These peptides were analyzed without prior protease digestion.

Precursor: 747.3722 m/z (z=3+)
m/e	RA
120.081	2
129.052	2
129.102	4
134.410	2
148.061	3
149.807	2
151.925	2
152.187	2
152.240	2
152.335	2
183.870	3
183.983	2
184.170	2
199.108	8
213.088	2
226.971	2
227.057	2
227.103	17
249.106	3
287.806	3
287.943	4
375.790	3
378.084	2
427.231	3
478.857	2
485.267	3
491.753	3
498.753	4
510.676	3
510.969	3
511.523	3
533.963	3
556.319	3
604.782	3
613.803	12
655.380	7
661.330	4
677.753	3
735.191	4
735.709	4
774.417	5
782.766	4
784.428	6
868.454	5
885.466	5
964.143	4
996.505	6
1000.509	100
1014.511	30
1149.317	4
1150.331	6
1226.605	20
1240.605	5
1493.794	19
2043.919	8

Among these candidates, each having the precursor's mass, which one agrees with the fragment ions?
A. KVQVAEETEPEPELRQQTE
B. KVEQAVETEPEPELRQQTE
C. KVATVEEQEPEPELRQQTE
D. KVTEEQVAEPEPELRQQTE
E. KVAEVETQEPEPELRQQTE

(B)

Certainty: 99%
Marked peaks:
y8+ 1000.509
b9+ 1014.511
y10+ 1226.605
internal-EP 227.103
y10++ 613.803
internal-EP-CO 199.108
b6+ 655.380
b17++ 996.505
b7+ 784.428
b11+ 1240.605
y6+ 774.417
b8+ 885.466
b15++ 868.454
y5+ 661.330
b9-H2O++ 498.753
y2+ 249.106
y1+ 148.061
b5+ 556.319
y8-H2O++ 491.753
b4+ 485.267